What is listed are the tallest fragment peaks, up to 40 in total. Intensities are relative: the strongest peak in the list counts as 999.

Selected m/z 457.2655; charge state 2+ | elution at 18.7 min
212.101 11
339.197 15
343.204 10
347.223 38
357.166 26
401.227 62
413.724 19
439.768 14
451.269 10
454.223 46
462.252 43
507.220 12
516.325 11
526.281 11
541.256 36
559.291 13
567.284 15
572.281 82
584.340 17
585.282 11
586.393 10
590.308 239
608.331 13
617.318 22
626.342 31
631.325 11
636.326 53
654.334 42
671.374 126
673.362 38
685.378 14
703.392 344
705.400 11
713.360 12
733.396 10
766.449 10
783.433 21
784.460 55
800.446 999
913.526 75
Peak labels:
ion	m/z
y3	347.223
y4	462.252
y5	590.308
y6	703.392
y7	800.446
b6	654.334
y6-H2O	685.378
b6-H2O	636.326
a6	626.342
precursor	913.526
PIQ internal	339.197
PIQD internal	454.223
PIQDS internal	541.256
Putative IDs:
* IPIQDSLK | 99%
Calculated mass: 912.5280 Da
Intensity explained: 75%
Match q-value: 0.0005
Protein match: Protein farnesyltransferase subunit beta (PDIGIT_LOCUS3708, A0A9W4XJD7)
Protein's organism: Periconia digitata
Stretches of unproven order: L7-K8

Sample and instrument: The origin of the sample is Periconia digitata. Recorded for this sample: strain: Y3 (CNCM I-4278); material: mycelium. Proteolysis was carried out with trypsin. Note that the instrument was timsTOF Pro.